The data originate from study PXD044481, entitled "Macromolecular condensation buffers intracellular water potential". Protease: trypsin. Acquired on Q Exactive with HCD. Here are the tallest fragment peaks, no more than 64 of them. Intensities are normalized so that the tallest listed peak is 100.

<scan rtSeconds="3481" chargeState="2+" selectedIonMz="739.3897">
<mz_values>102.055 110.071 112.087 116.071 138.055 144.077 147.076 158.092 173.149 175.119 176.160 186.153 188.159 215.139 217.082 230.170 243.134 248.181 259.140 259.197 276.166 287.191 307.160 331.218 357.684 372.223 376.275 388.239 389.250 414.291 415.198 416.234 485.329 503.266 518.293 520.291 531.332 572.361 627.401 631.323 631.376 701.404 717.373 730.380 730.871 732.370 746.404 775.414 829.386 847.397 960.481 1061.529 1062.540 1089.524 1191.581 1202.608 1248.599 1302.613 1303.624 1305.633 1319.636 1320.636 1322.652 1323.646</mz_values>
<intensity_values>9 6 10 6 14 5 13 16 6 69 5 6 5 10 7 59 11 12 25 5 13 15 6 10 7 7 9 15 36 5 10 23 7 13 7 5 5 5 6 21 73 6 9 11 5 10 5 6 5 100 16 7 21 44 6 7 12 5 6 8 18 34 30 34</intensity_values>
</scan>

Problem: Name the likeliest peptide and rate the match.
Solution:
1. [TMT6plex]-GESQTDIEITR (prob. 99%)

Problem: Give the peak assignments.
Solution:
175.12 → y1 +R
276.17 → y2 +T
389.25 → y3 +I
518.29 → y4 +E
631.38 → y5 +I
746.40 → y6 +D
1062.54 → y9 +SQT
1191.58 → y10 +E
287.19 → b1 +[TMT6plex]-G
416.23 → b2 +E
503.27 → b3 +S
631.32 → b4 +Q
732.37 → b5 +T
847.40 → b6 +D
960.48 → b7 +I
1089.52 → b8 +E
1202.61 → b9 +I
158.09 → y1-NH3
259.14 → y2-NH3
372.22 → y3-NH3
829.39 → b6-H2O
259.20 → a1
388.24 → a2
1061.53 → a8
730.38 → parent-H2O^2
730.87 → parent-NH3^2
215.14 → int IT
217.08 → int ES
243.13 → int IE
102.06 → E immonium
112.09 → R-NH3 immonium
230.17 → whole tag

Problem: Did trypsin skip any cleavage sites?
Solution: No missed cleavages.

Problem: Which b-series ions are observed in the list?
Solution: b1, b2, b3, b4, b5, b6, b7, b8 and b9.